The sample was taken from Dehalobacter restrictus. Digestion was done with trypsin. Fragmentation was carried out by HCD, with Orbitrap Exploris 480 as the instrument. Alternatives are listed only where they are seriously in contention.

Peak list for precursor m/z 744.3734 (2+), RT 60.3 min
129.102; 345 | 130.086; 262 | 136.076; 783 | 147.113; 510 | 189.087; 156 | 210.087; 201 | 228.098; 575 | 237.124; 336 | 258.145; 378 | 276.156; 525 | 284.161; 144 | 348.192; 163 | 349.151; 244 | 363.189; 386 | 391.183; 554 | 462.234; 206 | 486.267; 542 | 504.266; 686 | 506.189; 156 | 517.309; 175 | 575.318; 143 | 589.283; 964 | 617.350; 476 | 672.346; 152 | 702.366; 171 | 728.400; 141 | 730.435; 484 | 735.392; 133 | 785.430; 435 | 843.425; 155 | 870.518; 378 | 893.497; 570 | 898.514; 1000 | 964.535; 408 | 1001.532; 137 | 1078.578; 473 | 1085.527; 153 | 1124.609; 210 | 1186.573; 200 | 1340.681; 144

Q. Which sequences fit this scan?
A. STLTNQDYASFLK [0.98]

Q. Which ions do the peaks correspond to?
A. 147.113 y1, 728.400 y6, 843.425 y7, 1085.527 y9, 1186.573 y10, 189.087 b2, 129.102 y1-H2O, 130.086 y1-NH3, 284.161 b3-H2O, 136.076 Y immonium
Apparently also in the isolation window: RTIDWLLPESEK, 2+, precursor 743.90. Ions: 276.156 y2, 363.189 y3, 486.267 b4, 589.283 y5, 672.346 b5, 702.366 y6, 785.430 b6, 898.514 b7, 1001.532 y8, 1124.609 b9, 1340.681 b11